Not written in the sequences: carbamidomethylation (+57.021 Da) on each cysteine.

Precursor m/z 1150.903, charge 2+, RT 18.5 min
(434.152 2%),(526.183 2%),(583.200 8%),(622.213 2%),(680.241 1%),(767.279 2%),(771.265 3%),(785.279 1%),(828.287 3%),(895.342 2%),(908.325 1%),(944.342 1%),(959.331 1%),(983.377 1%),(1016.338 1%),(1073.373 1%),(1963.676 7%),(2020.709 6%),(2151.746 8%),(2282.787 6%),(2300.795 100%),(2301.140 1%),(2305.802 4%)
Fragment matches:
- 2300.795: precursor
- 2151.746: b23
- 583.200: y6
- 1963.676: b21
- 2020.709: b22
- 771.265: y8
- 828.287: y9
- 526.183: y5
- 895.342: b9
- 767.279: b7
- 959.331: y10
- 680.241: b6
- 1016.338: y11
- 908.325: b20-NH3++
- 1073.373: y12
- 785.279: b17-H2O++
Possible sequences:
#1 KSCSCGSGASDMGGMGGMGGMGMM (0.99)
Mods: only the fixed ones
Intensity explained: 89%
Bonds covered: 13 of 23
Source protein: Chaperonin GroEL (groEL, B2UKV8)
Residues: 527-550
Organism: Akkermansia muciniphila
Neutral mass: 2299.791 Da

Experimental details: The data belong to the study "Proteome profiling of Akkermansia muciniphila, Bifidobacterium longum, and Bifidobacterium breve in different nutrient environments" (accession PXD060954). Species of origin: Akkermansia muciniphila ATCC BAA-835. Sample details: strain: ATCC BAA-835; treatment: monoculture; medium: BHI base medium; material: cell pellet; time: 24 h. Proteins were cut into peptides with trypsin. Source instrument: timsTOF Pro.